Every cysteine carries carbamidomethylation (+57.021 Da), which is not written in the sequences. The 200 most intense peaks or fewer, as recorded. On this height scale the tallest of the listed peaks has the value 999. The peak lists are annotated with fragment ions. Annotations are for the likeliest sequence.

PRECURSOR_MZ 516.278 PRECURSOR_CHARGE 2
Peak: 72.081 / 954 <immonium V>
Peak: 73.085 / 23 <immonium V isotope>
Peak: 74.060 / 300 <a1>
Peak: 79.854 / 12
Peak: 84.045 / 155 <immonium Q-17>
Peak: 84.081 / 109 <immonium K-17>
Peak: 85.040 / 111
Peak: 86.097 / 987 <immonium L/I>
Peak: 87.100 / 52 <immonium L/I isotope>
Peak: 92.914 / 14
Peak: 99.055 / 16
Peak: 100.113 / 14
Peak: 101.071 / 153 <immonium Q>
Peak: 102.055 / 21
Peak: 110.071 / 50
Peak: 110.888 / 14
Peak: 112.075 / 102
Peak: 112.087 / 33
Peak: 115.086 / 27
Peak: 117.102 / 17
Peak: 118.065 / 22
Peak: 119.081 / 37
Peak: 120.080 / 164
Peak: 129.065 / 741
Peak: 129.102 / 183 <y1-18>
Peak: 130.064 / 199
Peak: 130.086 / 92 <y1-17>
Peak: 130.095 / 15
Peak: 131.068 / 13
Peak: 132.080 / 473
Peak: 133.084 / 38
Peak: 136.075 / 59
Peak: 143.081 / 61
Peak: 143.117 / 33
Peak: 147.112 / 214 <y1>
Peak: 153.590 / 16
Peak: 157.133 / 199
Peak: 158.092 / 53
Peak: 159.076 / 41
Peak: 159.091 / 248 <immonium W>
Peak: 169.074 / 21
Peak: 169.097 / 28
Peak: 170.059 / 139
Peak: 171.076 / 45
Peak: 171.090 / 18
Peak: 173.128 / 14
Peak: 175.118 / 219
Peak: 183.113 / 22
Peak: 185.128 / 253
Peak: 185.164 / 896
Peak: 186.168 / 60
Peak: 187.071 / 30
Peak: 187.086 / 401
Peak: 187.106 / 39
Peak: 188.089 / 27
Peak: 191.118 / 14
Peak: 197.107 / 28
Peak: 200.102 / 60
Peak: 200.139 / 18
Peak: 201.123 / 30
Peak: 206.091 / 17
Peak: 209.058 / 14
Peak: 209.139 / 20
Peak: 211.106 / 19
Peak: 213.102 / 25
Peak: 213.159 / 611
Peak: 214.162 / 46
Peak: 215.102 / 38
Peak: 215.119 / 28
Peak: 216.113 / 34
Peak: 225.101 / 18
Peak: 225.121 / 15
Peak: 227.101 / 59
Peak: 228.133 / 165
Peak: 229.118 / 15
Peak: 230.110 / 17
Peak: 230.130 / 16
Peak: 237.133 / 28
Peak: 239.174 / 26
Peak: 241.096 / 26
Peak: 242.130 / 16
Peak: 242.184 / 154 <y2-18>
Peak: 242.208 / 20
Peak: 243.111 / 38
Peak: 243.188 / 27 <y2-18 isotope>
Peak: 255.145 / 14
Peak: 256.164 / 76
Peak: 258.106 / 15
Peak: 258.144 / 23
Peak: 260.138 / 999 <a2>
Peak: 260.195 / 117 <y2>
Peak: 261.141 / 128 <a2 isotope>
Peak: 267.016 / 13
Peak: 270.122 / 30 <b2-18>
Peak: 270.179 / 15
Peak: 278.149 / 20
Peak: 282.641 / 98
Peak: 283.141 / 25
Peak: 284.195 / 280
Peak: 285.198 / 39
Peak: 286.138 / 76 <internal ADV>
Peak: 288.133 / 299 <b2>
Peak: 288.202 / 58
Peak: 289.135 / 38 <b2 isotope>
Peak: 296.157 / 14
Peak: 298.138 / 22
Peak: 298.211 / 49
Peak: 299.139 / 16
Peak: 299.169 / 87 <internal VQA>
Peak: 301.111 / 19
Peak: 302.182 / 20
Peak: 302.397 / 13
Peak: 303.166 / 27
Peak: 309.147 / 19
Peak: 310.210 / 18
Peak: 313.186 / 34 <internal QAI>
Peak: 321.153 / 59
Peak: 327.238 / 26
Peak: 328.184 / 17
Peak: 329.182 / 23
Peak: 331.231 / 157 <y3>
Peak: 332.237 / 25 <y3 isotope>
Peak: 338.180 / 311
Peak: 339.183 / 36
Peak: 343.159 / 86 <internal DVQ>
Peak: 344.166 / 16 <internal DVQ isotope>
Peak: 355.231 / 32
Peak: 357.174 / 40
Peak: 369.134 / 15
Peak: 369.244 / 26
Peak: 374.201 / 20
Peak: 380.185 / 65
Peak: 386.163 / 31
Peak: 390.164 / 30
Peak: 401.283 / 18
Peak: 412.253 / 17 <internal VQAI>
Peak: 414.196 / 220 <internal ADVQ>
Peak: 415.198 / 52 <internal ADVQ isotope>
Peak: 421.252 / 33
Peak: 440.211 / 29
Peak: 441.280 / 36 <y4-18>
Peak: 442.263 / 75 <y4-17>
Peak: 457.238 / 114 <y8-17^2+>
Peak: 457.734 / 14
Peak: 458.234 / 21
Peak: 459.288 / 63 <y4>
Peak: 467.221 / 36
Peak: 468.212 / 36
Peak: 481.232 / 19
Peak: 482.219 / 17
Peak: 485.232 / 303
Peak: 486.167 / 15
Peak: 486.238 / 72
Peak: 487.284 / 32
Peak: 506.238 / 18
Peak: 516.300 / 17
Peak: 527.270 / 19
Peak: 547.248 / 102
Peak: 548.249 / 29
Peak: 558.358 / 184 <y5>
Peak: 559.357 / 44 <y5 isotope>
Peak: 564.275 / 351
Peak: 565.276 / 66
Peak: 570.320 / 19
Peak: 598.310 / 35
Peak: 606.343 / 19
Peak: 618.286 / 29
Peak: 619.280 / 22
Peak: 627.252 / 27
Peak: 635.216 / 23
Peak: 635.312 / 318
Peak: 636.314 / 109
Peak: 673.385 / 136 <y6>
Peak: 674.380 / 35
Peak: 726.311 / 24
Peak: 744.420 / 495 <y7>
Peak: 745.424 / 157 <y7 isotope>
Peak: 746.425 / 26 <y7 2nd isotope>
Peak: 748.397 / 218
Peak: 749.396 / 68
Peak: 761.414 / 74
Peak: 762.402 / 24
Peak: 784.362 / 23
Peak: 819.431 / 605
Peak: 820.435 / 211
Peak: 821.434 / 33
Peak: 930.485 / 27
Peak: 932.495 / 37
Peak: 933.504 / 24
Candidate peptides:
1) TWADVQAIK (prob. 0.99)
Formula: C47H74N12O14 | Monoisotopic mass: 1030.5447 Da | Explained intensity: 40% | Species: Nitrospira moscoviensis | Order not shown by the fragments: T1-W2
Probably mixed in: VLALAPEYR (2+), giving y1 = 175.118, b2 = 213.159, b3 = 284.195, y2 = 338.180, y3 = 467.221, y4 = 564.275, y5 = 635.312, y6 = 748.397, y7 = 819.431

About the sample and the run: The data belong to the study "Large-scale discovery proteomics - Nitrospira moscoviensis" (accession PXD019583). The sample derives from Nitrospira moscoviensis. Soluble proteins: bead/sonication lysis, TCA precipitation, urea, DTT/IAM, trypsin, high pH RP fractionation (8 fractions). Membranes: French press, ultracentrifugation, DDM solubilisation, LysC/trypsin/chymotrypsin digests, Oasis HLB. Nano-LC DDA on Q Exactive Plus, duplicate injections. Sample conditions: run type: fraction series; strain: M-1; genome: NZ_CP011801.1; material: cells; medium: NOB mineral salts medium with nitrite; setting: membrane bioreactor, steady state; extract: soluble protein fraction, high pH reversed-phase fractionated; fraction: high pH fraction 4. Protein cleavage by trypsin.